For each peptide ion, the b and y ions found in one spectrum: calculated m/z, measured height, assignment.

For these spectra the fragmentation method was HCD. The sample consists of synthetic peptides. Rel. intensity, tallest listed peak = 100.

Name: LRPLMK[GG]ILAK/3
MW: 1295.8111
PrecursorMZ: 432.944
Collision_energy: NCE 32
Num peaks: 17
147.1128 75 y(1)
218.1499 100 y(2)
270.1924 34 b(2)
331.2340 72 y(3)
367.2452 4 b(3)
427.2575 10 b(6)^2
444.3181 52 y(4)
480.3293 75 b(4)
483.7995 6 b(7)^2
514.3203 5 y(8)^2
540.3416 4 b(8)^2
592.3708 33 y(9)^2
611.3698 47 b(5)
686.4559 23 y(5)
817.4964 8 y(6)
853.5076 14 b(6)
966.5917 8 b(7)

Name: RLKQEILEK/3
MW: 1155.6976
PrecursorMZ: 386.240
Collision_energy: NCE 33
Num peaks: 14
147.1128 100 y(1)
199.6473 8 b(3)^2
263.6766 19 b(4)^2
270.1924 67 b(2)
276.1554 48 y(2)
328.1979 20 b(5)^2
384.7400 19 b(6)^2
389.2395 48 y(3)
398.2874 63 b(3)
502.3235 15 y(4)
526.3460 18 b(4)
631.3661 15 y(5)
655.3886 43 b(5)
768.4727 17 b(6)

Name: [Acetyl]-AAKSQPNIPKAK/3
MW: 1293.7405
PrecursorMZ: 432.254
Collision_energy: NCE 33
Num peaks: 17
147.1128 8 y(1)
185.0921 4 b(2)
218.1499 30 y(2)
222.1525 9 y(4)^2
313.1870 5 b(3)
346.2449 13 y(3)
384.2423 6 y(7)^2
400.2191 6 b(4)
443.2976 100 y(4)
528.2776 37 b(5)
555.8351 2 y(10)^2
556.3817 9 y(5)
670.4246 5 y(6)
739.3734 17 b(7)
767.4774 10 y(7)
852.4574 1 b(8)
982.5680 2 y(9)

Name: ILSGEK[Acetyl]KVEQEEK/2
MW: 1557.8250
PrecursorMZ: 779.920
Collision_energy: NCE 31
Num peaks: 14
147.1128 8 y(1)
227.1754 11 b(2)
276.1554 12 y(2)
530.2877 8 y(8)^2
533.2566 10 y(4)
623.3197 20 y(10)^2
662.2991 12 y(5)
666.8357 100 y(11)^2
723.3777 58 y(12)^2
761.3676 43 y(6)
889.4625 24 y(7)
897.5404 8 b(8)
1059.5681 8 y(8)
1332.6642 45 y(11)